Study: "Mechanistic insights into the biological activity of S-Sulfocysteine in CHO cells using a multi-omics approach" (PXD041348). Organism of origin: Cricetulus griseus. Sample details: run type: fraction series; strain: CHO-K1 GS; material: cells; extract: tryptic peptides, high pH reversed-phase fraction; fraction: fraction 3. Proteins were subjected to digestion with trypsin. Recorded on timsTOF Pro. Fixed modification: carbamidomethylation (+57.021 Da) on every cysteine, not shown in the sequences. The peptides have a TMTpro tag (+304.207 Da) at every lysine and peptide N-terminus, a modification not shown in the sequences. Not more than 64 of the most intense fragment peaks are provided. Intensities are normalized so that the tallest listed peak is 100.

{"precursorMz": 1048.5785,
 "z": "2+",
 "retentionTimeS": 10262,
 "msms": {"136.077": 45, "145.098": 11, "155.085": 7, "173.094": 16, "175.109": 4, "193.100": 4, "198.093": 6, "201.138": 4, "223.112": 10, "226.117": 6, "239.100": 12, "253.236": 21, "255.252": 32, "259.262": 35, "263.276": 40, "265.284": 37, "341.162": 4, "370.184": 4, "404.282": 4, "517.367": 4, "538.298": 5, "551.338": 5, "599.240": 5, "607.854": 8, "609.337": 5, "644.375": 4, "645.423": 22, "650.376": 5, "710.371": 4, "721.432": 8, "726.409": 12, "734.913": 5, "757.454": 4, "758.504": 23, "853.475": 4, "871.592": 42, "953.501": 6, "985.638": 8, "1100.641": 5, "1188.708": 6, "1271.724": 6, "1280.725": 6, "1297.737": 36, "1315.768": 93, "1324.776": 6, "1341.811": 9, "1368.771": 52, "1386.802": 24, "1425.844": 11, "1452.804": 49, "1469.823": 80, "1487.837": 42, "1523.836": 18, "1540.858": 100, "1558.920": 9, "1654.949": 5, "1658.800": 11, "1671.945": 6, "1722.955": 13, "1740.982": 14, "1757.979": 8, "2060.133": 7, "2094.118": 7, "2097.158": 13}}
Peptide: VLQLINDNTATALSYGV (confidence 99%)
PTMs: only the fixed ones
Formula: C87[13C]7H155N21[15N]2O30
Matched intensity: 55%
Residues the ladder does not order: D7-T9, A12-L13, S14-Y15, G16-V17
Peak labels:
136.077 immonium Y
175.109 y2
404.282 b1
517.367 b2
645.423 b3
710.371 y7
758.504 b4
871.592 b5
985.638 b6
1297.737 b9-H2O
1315.768 b9
1368.771 b10-H2O
1386.802 b10
1469.823 b11-H2O
1487.837 b11
1540.858 b12-H2O
1654.949 b13-NH3
1671.945 b13
1740.982 b14-H2O